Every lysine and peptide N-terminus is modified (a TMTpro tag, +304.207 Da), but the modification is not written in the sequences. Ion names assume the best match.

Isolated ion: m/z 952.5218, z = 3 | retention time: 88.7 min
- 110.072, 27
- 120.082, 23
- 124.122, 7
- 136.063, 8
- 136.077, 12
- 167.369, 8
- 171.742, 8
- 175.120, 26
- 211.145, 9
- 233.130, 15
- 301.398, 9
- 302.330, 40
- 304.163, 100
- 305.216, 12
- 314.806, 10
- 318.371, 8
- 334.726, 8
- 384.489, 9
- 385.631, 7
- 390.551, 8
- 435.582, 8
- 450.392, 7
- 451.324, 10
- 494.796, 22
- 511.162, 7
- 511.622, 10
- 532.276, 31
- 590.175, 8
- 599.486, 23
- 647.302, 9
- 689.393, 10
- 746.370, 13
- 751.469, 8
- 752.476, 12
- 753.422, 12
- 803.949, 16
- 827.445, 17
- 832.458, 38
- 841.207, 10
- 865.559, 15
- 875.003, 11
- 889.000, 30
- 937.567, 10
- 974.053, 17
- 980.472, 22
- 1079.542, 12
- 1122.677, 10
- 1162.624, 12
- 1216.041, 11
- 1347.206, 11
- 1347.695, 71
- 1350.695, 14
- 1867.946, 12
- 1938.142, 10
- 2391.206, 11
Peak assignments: 175.12 [y1] | 304.16 [y2] | 532.28 [y4] | 647.30 [y5] | 746.37 [y6] | 980.47 [y8] | 1079.54 [y9] | 1350.70 [y12] | 1867.95 [y16] | 494.80 [b6(2+)] | 689.39 [b9(2+)] | 753.42 [b10(2+)] | 803.95 [b11(2+)] | 832.46 [b12(2+)] | 889.00 [b13(2+)] | 974.05 [b15(2+)] | 1162.62 [b18(2+)] | 120.08 [imm F] | 136.08 [imm Y] | 305.22 [whole tag]
Best match: VAERLDEIFQTGLVAYVDLDER
Certainty: 0.99
Mods: only the fixed ones; Molecular formula: C121[13C]7H204N30[15N]2O41; Mass error: +13.9 ppm; Bond coverage: 13 of 21; From protein: Heterogeneous nuclear ribonucleoprotein Q (Hnrnpr, Q8VHM5); Position in protein: 42-63; Residues the ladder does not order: V1-D6, E7-F9, L19-D20

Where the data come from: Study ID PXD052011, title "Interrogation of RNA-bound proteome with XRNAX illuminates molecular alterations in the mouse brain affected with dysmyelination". Sample origin: Mus musculus. The sample: material: whole brain. Digestion protease: trypsin. Recorded with HCD fragmentation (instrument: Q Exactive HF-X).